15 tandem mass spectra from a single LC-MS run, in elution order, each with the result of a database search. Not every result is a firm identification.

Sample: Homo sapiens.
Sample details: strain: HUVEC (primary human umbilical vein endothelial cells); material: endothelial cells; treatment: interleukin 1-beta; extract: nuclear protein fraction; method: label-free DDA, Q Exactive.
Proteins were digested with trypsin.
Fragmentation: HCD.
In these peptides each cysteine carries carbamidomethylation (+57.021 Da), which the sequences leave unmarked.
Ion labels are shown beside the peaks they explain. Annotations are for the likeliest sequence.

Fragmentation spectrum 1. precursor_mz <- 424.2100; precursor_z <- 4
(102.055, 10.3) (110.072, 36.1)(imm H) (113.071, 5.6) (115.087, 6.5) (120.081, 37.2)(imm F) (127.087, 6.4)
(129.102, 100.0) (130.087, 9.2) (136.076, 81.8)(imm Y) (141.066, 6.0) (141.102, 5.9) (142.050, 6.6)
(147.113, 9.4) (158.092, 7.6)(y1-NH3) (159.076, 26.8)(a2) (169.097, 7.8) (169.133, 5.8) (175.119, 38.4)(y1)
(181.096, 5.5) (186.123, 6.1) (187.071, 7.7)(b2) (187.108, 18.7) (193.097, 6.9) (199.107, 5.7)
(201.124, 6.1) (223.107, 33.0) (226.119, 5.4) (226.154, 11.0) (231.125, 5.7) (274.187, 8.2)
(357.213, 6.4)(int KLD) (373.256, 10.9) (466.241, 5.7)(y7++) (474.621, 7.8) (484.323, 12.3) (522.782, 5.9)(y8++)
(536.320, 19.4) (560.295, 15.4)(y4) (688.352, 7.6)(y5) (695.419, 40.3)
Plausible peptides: {"N[Deamidated]ADGYKLDKQHTFR": "good"}
Molecular formula: C74H112N22O24 | Calculated mass: 1692.8220 Da | Matched intensity: 42%

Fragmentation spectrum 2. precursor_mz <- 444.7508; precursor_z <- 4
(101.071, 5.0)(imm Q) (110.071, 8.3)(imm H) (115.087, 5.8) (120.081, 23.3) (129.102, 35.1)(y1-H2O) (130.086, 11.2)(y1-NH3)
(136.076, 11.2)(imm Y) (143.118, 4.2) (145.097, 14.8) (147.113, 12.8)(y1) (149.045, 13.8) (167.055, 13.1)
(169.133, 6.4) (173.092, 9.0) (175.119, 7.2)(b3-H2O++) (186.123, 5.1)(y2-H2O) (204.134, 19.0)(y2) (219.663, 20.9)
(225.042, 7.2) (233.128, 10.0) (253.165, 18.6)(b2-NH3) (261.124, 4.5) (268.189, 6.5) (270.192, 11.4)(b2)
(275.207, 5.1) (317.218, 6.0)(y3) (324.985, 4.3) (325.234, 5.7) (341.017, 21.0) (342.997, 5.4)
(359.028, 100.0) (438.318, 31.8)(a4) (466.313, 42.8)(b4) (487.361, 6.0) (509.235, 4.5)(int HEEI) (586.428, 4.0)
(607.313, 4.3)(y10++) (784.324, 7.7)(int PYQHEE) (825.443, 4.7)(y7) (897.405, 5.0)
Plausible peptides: {"LRPVPPYQHEEIIGK": "firm"}
Molecular formula: C82H130N22O22 | Calculated mass: 1774.9730 Da | Matched intensity: 45%

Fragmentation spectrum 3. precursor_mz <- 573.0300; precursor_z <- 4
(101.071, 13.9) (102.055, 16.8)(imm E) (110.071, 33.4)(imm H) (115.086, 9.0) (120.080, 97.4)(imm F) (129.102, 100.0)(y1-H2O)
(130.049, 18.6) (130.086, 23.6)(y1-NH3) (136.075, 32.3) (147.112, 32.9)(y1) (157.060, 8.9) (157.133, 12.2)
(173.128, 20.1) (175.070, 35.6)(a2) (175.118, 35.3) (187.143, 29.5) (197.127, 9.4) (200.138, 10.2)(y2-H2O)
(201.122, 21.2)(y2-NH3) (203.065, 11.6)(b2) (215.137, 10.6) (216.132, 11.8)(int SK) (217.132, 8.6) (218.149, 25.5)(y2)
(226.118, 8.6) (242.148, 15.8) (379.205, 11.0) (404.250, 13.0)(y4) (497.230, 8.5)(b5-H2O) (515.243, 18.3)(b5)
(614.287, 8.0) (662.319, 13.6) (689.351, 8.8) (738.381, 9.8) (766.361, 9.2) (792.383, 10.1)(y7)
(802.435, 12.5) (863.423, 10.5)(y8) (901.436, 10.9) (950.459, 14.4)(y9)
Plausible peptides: {"DSSKPPFSLENHSACLDSVAK": "good"}
Molecular formula: C97H153N27O35S | Calculated mass: 2288.0743 Da | Matched intensity: 61%

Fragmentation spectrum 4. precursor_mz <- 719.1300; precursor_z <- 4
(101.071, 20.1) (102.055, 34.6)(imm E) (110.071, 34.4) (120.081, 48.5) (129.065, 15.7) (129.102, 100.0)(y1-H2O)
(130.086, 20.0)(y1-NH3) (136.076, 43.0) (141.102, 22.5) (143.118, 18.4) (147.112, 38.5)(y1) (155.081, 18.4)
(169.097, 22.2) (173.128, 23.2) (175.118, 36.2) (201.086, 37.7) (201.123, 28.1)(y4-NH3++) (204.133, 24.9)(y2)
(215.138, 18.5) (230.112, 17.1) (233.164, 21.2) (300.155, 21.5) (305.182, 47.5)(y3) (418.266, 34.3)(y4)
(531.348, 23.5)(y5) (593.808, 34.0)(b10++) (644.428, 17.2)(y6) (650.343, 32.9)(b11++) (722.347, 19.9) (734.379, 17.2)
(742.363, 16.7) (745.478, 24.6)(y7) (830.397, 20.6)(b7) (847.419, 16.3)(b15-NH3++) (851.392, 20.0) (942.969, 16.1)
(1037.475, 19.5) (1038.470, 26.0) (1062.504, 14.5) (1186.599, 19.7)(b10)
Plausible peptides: {"IREESNTKIDLPAENSNSETIIITGK at M+1": "good"}
Molecular formula: C121H206N34O46 | Calculated mass: 2871.4825 Da | Matched intensity: 48%

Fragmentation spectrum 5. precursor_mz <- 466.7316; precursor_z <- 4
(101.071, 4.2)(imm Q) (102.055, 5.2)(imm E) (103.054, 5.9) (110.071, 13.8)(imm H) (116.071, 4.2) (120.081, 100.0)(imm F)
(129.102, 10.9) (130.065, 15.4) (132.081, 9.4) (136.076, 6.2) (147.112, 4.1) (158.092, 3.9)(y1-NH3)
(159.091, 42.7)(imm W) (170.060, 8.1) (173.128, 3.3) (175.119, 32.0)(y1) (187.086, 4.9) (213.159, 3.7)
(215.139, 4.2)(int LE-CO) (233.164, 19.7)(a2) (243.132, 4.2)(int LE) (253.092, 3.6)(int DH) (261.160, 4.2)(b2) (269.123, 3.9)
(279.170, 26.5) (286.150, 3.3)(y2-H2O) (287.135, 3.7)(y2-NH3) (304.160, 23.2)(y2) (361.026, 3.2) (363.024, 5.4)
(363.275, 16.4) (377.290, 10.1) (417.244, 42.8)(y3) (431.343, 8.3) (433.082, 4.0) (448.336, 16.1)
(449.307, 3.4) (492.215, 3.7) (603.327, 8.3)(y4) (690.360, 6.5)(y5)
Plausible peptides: {"FLQDHKEFESWLER": "good"}
Molecular formula: C86H122N22O25 | Calculated mass: 1862.8951 Da | Matched intensity: 65%

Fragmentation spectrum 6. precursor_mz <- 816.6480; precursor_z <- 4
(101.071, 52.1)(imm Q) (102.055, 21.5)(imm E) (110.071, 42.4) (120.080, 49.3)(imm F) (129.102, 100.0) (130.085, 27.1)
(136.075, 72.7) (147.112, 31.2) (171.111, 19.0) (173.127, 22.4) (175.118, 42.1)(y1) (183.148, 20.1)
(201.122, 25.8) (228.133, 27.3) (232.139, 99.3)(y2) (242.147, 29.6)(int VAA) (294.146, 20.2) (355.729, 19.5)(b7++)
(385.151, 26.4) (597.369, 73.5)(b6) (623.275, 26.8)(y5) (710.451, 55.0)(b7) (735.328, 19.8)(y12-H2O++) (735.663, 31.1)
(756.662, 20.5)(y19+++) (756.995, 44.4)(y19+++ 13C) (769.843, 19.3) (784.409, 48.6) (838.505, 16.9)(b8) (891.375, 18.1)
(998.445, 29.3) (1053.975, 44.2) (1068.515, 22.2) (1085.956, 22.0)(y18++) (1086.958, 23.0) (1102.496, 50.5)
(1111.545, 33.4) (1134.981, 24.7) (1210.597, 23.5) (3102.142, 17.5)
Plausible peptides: {"KVQVAALQASPPLDQDDRAFEVM[Oxidation]DEFDGR": "good"}
Molecular formula: C140H219N39O49S | Calculated mass: 3262.5565 Da | Matched intensity: 42%

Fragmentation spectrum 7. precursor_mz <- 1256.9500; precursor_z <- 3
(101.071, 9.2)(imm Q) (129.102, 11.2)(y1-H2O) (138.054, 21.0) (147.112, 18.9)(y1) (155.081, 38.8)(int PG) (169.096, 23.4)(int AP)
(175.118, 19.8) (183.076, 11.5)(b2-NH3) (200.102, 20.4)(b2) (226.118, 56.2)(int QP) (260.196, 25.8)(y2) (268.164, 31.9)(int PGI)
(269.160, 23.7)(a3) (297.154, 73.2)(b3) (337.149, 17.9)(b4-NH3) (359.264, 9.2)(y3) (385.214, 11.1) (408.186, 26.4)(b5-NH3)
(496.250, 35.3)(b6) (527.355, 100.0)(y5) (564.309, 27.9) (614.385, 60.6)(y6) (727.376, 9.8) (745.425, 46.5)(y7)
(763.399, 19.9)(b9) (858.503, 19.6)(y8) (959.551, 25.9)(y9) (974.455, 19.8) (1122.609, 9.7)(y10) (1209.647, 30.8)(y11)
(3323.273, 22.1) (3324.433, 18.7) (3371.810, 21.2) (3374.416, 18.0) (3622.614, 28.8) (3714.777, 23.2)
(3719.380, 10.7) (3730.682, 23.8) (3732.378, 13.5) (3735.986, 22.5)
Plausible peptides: {"AQPGAAPGIYQQSAEASSSQGTAANSQSYTIMSPAVLK at M+1": "fair"}

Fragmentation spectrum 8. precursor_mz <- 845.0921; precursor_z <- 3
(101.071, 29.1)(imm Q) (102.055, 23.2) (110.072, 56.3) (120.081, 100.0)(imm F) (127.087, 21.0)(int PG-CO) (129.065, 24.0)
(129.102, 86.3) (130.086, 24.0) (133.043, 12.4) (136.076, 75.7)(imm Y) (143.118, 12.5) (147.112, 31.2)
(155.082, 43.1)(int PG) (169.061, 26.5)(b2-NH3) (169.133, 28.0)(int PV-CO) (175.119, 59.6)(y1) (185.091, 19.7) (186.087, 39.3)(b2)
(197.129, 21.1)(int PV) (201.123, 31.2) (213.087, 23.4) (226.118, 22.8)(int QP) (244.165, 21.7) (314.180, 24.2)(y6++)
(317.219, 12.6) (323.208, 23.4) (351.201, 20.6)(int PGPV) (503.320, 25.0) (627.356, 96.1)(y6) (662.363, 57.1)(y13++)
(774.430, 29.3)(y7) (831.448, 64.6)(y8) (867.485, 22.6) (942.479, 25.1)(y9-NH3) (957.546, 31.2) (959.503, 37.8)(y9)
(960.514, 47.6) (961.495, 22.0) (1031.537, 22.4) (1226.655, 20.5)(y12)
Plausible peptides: {"GQPGPVGPQGYN[Deamidated]GPPGLQGFPGLQGR": "fair", "GQPGPVGPQ[Deamidated]GYNGPPGLQGFPGLQGR": "speculative"}

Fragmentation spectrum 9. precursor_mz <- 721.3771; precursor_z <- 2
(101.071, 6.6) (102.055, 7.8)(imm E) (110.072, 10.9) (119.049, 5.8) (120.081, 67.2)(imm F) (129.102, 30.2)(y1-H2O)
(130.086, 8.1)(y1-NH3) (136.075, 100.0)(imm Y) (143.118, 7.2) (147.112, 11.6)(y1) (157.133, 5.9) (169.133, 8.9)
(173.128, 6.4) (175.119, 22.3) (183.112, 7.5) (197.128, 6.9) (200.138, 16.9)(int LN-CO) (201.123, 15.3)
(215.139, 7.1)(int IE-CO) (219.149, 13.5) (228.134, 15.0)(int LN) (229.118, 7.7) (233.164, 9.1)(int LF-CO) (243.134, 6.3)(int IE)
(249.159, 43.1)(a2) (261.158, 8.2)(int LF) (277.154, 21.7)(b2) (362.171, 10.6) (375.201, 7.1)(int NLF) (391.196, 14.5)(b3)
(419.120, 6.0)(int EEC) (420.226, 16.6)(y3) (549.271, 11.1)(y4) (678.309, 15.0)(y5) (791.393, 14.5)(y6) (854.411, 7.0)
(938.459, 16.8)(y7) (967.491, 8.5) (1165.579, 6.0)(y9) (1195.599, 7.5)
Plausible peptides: {"YLNLFIEECLK": "firm"}
Molecular formula: C67H104N14O19S | Calculated mass: 1440.7323 Da | Matched intensity: 74%

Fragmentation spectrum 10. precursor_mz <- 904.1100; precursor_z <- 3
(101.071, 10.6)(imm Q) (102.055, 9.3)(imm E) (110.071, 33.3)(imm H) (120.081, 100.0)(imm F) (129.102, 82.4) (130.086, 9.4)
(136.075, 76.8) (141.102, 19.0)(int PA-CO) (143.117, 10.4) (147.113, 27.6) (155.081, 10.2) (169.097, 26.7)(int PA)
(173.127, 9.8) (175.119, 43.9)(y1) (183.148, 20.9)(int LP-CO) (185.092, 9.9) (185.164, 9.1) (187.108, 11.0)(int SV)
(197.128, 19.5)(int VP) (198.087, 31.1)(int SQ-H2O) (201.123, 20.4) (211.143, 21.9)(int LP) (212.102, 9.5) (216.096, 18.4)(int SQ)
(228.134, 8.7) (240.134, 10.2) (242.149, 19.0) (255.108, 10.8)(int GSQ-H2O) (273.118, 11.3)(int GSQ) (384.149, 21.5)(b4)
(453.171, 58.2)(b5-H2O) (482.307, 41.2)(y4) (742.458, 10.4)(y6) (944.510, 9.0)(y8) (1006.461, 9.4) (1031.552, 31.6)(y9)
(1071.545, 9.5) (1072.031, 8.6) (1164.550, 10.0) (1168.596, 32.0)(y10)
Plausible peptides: {"[Gln->pyro-Glu]-QGSQSVPAEQESFALHSSDFLPPIR": "good"}
Molecular formula: C120H180N32O40 | Calculated mass: 2709.3035 Da | Matched intensity: 63%

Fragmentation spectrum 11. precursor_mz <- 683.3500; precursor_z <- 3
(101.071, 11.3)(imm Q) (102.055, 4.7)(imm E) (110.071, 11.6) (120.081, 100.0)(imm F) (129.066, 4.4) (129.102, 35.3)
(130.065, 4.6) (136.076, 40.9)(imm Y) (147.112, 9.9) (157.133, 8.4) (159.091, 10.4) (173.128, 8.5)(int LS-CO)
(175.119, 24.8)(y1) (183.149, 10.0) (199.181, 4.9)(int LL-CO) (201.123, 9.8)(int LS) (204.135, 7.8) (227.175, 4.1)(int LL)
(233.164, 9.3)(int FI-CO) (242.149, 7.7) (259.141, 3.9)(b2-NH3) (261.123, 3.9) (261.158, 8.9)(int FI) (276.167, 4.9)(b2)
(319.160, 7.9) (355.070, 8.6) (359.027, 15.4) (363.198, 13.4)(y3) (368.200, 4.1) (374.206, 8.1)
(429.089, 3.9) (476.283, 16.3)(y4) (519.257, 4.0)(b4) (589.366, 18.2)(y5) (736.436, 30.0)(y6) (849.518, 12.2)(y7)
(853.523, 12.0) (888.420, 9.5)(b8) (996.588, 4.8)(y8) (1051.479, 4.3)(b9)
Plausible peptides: {"KFNEPGSQYFIFLLSTR at M+1": "good"}
Molecular formula: C97H143N23O26 | Calculated mass: 2046.0575 Da | Matched intensity: 67%

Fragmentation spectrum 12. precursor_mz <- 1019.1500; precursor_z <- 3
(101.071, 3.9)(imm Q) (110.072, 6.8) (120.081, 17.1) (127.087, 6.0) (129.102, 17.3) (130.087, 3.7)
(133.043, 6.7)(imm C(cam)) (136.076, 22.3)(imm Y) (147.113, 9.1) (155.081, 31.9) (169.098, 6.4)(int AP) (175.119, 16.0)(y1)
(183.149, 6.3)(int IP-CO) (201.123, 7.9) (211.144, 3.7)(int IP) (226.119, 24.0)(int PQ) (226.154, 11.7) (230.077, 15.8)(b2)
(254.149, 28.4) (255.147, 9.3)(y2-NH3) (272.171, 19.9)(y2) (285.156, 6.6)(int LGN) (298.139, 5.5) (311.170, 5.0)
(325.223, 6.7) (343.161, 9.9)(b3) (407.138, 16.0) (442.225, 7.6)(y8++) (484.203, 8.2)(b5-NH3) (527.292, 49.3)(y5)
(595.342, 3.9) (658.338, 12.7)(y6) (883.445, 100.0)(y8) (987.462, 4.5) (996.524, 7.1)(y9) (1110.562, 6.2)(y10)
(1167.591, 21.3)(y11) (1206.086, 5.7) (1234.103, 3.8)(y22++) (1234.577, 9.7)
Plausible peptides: {"NDIGTSGYSQEVVCYTLGNIPQMPSAPR at M+1": "good"}
Molecular formula: C130H204N36O45S2 | Calculated mass: 3053.4223 Da | Matched intensity: 65%

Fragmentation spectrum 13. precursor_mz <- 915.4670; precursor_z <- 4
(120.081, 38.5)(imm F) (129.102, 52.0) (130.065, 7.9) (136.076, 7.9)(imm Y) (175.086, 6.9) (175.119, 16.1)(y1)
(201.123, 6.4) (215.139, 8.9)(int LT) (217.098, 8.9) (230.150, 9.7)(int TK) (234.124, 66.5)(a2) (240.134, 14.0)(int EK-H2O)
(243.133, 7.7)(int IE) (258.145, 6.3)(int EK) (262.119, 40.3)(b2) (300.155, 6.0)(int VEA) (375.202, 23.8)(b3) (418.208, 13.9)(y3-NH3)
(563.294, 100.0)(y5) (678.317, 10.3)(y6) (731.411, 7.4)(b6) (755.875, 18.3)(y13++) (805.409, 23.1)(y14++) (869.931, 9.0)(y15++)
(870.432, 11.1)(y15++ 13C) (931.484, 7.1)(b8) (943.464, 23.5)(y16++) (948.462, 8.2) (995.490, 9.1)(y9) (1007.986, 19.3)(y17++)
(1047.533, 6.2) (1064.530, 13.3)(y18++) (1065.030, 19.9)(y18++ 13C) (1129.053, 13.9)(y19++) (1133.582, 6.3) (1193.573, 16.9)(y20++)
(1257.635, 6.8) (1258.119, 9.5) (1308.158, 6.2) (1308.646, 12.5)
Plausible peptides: {"NFIEKVEALTKEELEFEVPFRDLGFN[Deamidated]GAPYR": "firm"}
Molecular formula: C169H252N40O51 | Calculated mass: 3657.8355 Da | Matched intensity: 80%

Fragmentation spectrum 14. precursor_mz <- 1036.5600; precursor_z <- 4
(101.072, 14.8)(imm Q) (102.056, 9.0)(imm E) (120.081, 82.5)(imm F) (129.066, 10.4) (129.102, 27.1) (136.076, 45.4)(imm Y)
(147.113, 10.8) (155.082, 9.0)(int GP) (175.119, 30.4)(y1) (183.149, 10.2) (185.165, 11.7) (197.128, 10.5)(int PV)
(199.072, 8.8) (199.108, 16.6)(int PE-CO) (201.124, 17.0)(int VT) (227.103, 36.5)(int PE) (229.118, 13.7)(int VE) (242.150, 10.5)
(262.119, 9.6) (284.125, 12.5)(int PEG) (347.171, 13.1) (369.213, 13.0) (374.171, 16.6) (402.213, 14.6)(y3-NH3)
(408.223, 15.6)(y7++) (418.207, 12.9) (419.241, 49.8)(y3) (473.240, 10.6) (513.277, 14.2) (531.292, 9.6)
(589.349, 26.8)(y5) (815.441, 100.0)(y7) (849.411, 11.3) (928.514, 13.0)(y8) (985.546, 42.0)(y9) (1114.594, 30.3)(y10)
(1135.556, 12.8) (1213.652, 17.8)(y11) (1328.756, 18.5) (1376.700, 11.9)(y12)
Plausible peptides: {"YAQAIKAKGPVTIPYPLFQSHVEDLYVEGLPEGIPFR": "good"}
Molecular formula: C196H296N46O53 | Calculated mass: 4142.1881 Da | Matched intensity: 73%

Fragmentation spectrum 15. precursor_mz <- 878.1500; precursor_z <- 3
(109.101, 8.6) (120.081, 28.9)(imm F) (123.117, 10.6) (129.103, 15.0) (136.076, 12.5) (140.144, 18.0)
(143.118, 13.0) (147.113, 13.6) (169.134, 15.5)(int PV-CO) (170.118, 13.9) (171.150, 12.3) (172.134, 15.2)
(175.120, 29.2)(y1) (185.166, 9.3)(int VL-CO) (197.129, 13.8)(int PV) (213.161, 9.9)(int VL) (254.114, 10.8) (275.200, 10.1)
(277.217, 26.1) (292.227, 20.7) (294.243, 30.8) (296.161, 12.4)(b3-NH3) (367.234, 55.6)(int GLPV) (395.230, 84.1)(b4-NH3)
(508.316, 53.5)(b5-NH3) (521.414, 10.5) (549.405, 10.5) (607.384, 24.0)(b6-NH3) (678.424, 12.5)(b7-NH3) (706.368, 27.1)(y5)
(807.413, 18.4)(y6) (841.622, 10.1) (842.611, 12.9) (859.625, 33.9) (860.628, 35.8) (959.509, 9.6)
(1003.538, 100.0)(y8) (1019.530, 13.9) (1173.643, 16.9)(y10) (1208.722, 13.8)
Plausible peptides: {"QLAVLVAFSSVTNQGLPVTPTFWR at M+1": "tentative"}